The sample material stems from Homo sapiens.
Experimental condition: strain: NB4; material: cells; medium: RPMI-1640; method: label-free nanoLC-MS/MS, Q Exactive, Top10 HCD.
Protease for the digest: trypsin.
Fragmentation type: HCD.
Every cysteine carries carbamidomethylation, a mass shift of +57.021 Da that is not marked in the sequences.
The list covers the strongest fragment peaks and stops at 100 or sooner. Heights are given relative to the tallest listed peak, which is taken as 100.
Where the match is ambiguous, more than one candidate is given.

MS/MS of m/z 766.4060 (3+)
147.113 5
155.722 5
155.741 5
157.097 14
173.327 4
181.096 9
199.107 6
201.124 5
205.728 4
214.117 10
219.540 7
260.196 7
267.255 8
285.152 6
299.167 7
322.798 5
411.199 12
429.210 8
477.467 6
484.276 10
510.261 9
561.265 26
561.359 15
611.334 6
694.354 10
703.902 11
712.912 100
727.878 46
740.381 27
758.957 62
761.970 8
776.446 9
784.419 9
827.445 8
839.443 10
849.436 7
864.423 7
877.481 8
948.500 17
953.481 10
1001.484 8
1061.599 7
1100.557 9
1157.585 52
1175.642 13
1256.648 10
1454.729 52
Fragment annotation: 147.113 = y1 | 157.097 = b1 | 181.096 = internal PT-H2O | 199.107 = internal PT | 201.124 = internal VT | 214.117 = b2 | 411.199 = b4-H2O | 429.210 = b4 | 510.261 = b5-H2O | 611.334 = y5 | 727.878 = y13++ | 740.381 = y6 | 784.419 = y14++ | 839.443 = y7 | 953.481 = y8 | 1100.557 = y9 | 1157.585 = y10 | 1256.648 = y11 | 1454.729 = y13
Sequence: [+43.0058]-LGQSVTTIPTVGFNVETVTYK (confidence 99%)
Formula: C103H165N25O34
Calculated monoisotopic mass: 2296.1951 Da
Error: +0.5 ppm
Bond coverage: 13 of 20
Protein match: ADP-ribosylation factor 6 (ARF6, P62330)
Organism: Homo sapiens
Precursor neutral mass: 2296.196 Da
Stretches of unproven order: Q3-S4, V5-T7, P9-T10, T17-Y20